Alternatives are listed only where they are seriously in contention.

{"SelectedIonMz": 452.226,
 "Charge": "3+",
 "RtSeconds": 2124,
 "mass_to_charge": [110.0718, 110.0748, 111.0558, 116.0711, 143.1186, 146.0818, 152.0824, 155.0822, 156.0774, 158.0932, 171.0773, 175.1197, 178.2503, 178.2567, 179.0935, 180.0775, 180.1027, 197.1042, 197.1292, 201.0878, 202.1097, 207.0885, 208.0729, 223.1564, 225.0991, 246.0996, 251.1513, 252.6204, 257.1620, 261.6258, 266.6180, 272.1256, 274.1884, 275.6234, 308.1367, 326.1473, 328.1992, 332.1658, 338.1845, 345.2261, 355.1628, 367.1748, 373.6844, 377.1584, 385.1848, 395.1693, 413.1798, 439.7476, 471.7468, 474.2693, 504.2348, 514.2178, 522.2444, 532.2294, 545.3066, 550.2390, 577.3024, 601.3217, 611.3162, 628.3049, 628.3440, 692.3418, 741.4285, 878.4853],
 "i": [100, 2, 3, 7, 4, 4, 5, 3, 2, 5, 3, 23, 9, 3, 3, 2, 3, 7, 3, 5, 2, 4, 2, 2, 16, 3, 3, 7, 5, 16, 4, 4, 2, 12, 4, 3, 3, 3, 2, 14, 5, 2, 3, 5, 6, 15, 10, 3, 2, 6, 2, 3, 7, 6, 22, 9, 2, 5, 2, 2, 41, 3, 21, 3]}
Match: HSTSHLM(+15.99)AEAVR [0.99]
Formula: C55H91N19O19S
Theoretical neutral mass: 1353.6459 Da
Share of listed intensity explained: 75%
Protein match: Threonine--tRNA ligase (thrS, B8FZH0)
Peak labels:
- 110.0718: imm H
- 158.0932: y1-NH3
- 175.1197: y1
- 197.1042: a2
- 201.0878: internal-AE
- 223.1564: internal-HL-CO
- 225.0991: b2
- 251.1513: internal-HL
- 257.1620: y2-NH3
- 266.6180: b5-H2O^2
- 272.1256: internal-AEA
- 274.1884: y2
- 275.6234: b5^2
- 308.1367: b3-H2O
- 326.1473: b3
- 328.1992: y3-NH3
- 332.1658: b6^2
- 338.1845: internal-SHL
- 345.2261: y3
- 385.1848: a4
- 395.1693: b4-H2O
- 413.1798: b4
- 439.7476: y8-CH4SO^2
- 471.7468: y8^2
- 474.2693: y4
- 522.2444: a5
- 532.2294: b5-H2O
- 545.3066: y5
- 550.2390: b5
- 628.3440: y6-CH4SO
- 692.3418: y6
- 741.4285: y7-CH4SO
- 878.4853: y8-CH4SO

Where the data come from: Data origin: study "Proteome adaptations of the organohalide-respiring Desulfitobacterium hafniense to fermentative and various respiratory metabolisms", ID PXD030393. organism=Desulfitobacterium hafniense DCB-2. Conditions of this sample: strain: DCB-2; material: cells; extract: OFF-Gel peptide fraction; fraction: 08. Protease: trypsin. Instrument = Orbitrap Fusion Lumos; fragmentation = HCD.